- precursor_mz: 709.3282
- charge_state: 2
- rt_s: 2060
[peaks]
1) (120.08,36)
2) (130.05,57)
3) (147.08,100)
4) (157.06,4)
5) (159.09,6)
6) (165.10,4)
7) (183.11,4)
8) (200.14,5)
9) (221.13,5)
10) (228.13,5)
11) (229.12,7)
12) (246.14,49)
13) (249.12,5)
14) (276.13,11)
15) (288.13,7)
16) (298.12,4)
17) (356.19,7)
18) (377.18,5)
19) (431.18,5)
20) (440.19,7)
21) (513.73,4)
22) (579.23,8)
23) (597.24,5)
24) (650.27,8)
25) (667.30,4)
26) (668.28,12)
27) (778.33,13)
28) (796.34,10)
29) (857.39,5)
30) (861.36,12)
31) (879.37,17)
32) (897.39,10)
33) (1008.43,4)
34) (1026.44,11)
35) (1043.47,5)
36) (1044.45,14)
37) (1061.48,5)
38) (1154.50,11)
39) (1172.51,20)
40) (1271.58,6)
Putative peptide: EWGSHAQTFQVQ
Est. probability: 99%
Modified residues: none
Chemical formula: C63H88N18O20
Precursor error: -0.3 ppm
Intensity explained: 89%
Bonds covered: 7 of 11
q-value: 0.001
Protein match: Beta-crystallin A4 (CRYBA4, P11842)
Observed mass: 1416.642 Da
Peptide ends: one end was not made by the enzyme
Interpreted peaks: F immonium at 120.08, y1-17 at 130.05, y1 at 147.08, W immonium at 159.09, int TF-28 at 221.13, y2-18 at 228.13, y2-17 at 229.12, y2 at 246.14, int TF at 249.12, int FQ at 276.13, a2 at 288.13, b2-18 at 298.12, y3-18 at 356.19, int QTF at 377.18, b8-18(2+) at 440.19, b9-18(2+) at 513.73, b5-18 at 579.23, b5 at 597.24, b6-18 at 650.27, b6 at 668.28, b7-18 at 778.33, b7 at 796.34, b8-18 at 879.37, b8 at 897.39, b9-18 at 1026.44, b9 at 1044.45, b10-18 at 1154.50, b10 at 1172.51, b11 at 1271.58

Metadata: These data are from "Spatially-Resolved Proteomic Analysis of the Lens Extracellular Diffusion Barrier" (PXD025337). Material from Bos taurus was analysed. Sample conditions: material: lens cortex (laser capture microdissected). Proteins were subjected to digestion with trypsin. Precursors were fragmented using HCD; instrument: Q Exactive Plus.